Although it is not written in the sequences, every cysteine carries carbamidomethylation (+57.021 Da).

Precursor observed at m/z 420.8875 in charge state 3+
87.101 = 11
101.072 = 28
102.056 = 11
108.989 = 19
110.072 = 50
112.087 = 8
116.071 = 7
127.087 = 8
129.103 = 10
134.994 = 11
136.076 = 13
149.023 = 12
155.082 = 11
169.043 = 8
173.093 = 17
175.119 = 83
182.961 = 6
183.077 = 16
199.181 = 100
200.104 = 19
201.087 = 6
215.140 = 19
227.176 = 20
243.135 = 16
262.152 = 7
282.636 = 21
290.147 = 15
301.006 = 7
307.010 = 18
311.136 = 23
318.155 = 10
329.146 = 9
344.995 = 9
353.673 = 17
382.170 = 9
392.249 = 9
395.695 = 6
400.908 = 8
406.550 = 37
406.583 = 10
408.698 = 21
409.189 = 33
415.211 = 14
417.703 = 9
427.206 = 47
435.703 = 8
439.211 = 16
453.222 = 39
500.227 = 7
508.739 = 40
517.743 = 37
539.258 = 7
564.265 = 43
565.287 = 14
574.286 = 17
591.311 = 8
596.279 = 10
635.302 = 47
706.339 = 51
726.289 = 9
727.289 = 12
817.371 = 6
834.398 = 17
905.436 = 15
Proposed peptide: LLEAQAAHHDR
Est. probability: 0.99
Alternative assignments: none found
Formula: C53H85N19O17; Monoisotopic mass: 1259.6371 Da; Error: +2.8 ppm; Explained intensity: 71%; Bond coverage: 10 of 10; Source protein: Glycogen synthase (glgA, A0A0S4KVH0); Position in protein: 351-361; Observed mass: 1259.641 Da; Order not fixed by the main ion series: none
Assignments: y1+ (175.12), y2+ (290.15), y3+ (427.21), y4+ (564.27), y4++ (282.64), y5+ (635.30), y5++ (318.16), y6+ (706.34), y6++ (353.67), y7+ (834.40), y7++ (417.70), y8+ (905.44), y8++ (453.22), y9++ (517.74), y10++ (574.29), b2+ (227.18), y7-NH3+ (817.37), y7-H2O++ (408.70), y9-H2O++ (508.74), a2+ (199.18), parent-NH3+++ (415.21), internal EA-CO (173.09), internal EA-H2O (183.08), internal AQ (200.10), internal EA (201.09), internal LE-CO (215.14), internal LE (243.14), internal EAQ-H2O (311.14), internal EAQ (329.15), imm Q (101.07), imm E (102.06), imm H (110.07), imm R-NH3 (112.09)

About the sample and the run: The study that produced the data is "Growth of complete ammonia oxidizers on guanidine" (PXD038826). The sample originates from Candidatus Nitrospira inopinata. Digestion was done with trypsin. Fragmentation by HCD; spectra measured on Q Exactive HF.